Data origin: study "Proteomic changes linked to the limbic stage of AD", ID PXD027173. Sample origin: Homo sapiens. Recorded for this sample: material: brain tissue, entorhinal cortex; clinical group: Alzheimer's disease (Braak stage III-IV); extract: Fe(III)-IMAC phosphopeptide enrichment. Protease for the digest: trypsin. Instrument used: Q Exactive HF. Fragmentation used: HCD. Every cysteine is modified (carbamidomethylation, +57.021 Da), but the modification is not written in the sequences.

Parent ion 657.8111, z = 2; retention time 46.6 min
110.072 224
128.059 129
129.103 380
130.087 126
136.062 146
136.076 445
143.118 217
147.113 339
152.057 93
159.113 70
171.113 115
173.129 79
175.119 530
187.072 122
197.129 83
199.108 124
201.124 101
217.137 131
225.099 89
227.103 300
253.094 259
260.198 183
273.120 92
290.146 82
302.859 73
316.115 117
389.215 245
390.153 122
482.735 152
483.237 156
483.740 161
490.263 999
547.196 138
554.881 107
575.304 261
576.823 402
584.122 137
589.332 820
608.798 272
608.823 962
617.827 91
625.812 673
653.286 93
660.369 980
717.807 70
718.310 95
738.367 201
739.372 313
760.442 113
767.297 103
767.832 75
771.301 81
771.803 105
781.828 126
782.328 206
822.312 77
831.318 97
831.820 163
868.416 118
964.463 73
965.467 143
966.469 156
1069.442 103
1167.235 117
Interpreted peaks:
m/z 147.113: y1+ +K
m/z 1069.442: b9+
m/z 129.103: y1-H2O+
m/z 130.087: y1-NH3+
m/z 608.823: p-H3PO4++
m/z 625.812: p-CH4SO++
Ranked matches:
1. RM[Oxidation]S[Phospho]LVEEGAVK	60%
Neutral mass: 1313.608 Da